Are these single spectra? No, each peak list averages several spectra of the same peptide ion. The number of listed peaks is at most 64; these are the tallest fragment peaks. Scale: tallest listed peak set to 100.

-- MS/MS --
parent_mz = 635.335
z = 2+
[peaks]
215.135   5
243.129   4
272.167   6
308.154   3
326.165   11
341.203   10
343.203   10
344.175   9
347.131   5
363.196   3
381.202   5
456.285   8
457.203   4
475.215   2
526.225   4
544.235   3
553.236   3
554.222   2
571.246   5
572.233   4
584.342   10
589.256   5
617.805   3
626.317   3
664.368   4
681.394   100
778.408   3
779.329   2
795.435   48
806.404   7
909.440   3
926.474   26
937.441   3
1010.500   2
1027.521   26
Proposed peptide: ELTMNPQLAPR (0.99)
PTMs: none
Calculated mass: 1268.6547 Da
Matched intensity: 89%
Backbone bonds with an ion: 8 of 10
Order not fixed by the main ion series: E1-L2, P10-R11
Explained peaks: a2 at 215.14; b2 at 243.13; y2 at 272.17; b3-H2O at 326.17; y6++ at 341.20; y3 at 343.20; b3 at 344.18; internal-TMN at 347.13; y4 at 456.29; b4-H2O at 457.20; b4 at 475.22; b5-H2O at 571.25; b5-NH3 at 572.23; y5 at 584.34; b5 at 589.26; prec-H2O++ at 626.32; y6-NH3 at 664.37; y6 at 681.39; y7-NH3 at 778.41; y7 at 795.44; b8-H2O at 909.44; y8 at 926.47; y9-NH3 at 1010.50; y9 at 1027.52

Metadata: The sample was sourced from Zea mays. Frag. method: CID.